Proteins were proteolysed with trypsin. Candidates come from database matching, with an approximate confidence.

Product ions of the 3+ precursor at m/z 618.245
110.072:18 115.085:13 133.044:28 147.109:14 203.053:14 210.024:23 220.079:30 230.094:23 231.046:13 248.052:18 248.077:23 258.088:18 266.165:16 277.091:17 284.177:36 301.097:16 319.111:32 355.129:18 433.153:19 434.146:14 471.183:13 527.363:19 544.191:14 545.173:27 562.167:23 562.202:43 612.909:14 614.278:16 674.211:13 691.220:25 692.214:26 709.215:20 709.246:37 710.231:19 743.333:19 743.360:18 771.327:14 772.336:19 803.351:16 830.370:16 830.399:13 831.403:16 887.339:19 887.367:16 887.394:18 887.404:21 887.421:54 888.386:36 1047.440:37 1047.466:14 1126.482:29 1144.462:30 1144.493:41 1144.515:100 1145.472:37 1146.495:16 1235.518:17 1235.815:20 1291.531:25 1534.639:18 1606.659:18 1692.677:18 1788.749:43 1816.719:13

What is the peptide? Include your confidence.
C[Carbamidomethyl]SANEM[Oxidation]PC[Carbamidomethyl]GSGEC[Carbamidomethyl]IHK [0.99]

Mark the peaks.
147.109: y1, 284.177: y2, 743.360: y6, 830.370: y7, 887.404: y8, 1047.440: y9, 1144.493: y10, 1291.531: y11, 1534.639: y13, 803.351: y14^2, 1692.677: y15, 248.077: b2, 319.111: b3, 433.153: b4, 562.202: b5, 709.215: b6, 266.165: y2-H2O, 1126.482: y10-H2O, 771.327: y14-CH4SO^2, 301.097: b3-H2O, 544.191: b5-H2O, 545.173: b5-NH3, 691.220: b6-H2O, 692.214: b6-NH3, 133.044: a1, 220.079: a2, 230.094: internal PC[Carbamidomethyl]-CO, 258.088: internal PC[Carbamidomethyl], 277.091: internal EM[Oxidation], 110.072: immonium H